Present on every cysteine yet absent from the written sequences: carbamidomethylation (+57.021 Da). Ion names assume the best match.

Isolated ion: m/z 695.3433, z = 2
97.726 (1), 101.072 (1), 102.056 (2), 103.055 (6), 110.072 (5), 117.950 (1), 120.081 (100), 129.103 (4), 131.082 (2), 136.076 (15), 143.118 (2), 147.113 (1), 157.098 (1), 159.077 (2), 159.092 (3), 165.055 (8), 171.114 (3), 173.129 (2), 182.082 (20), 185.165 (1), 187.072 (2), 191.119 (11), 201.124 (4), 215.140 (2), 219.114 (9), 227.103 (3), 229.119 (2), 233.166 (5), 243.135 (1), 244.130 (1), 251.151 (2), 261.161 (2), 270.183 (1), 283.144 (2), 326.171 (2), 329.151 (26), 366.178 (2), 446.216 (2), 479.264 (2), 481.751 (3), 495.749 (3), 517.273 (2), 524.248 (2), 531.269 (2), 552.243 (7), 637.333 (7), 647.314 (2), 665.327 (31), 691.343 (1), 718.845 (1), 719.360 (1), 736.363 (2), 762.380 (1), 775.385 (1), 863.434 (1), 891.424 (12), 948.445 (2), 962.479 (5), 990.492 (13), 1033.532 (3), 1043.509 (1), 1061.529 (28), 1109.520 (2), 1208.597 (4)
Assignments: 102.056 is Imm-E, 110.072 is Imm-H, 120.081 is Imm-F, 136.076 is Imm-Y, 143.118 is internal VA-CO, 159.077 is a2, 171.114 is internal VA, 182.082 is y1, 187.072 is b2, 191.119 is internal AF-CO, 201.124 is internal LD-CO, 215.140 is internal EL-CO, 219.114 is internal AF, 227.103 is internal PE, 229.119 is internal LD, 243.135 is internal EL, 251.151 is internal HL, 326.171 is internal PEV, 329.151 is y2, 366.178 is internal LDH, 446.216 is b8++, 479.264 is internal LDHL, 495.749 is b9++, 524.248 is a5, 531.269 is b10++, 552.243 is b5, 637.333 is a6, 647.314 is b6-H2O, 665.327 is b6, 762.380 is b7, 863.434 is a8, 891.424 is b8, 990.492 is b9, 1033.532 is a10, 1043.509 is b10-H2O, 1061.529 is b10, 1208.597 is b11
Ranking:
1) GELDHLPEVAFY (prob. 0.99)
Bonds covered: 8 of 11
Organism: Nematostella vectensis
Cleavage: one end was not made by the enzyme

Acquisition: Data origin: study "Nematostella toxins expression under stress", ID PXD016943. Organism(s): Nematostella vectensis. Experimental condition: material: whole polyps (3 females pooled); strain: North Carolina population; treatment: control (20 °C, normal conditions). The protease here was trypsin. Instrument used: Q Exactive. Fragmentation used: HCD.